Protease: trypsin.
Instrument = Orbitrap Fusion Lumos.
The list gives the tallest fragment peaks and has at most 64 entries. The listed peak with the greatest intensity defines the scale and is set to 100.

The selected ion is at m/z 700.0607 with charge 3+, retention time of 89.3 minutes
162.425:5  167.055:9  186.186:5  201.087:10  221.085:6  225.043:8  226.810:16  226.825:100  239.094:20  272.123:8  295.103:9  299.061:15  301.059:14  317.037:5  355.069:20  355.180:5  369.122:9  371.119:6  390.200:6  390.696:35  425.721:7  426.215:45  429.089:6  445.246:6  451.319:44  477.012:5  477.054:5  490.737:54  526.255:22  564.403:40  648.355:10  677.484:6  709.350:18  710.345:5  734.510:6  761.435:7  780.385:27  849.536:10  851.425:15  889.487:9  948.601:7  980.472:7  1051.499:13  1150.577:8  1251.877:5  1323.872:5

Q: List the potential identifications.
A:
1. [TMTpro]-SGMQ[Deamidated]AAEAVVDGLIK[TMTpro] (confidence 90%)

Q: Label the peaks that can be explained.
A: 451.319 = y1, 564.403 = y2, 677.484 = y3, 734.510 = y4, 849.536 = y5, 948.601 = y6, 709.350 = b4, 780.385 = b5, 851.425 = b6, 980.472 = b7, 1051.499 = b8, 1150.577 = b9, 272.123 = int(Q[Deamidated]AA)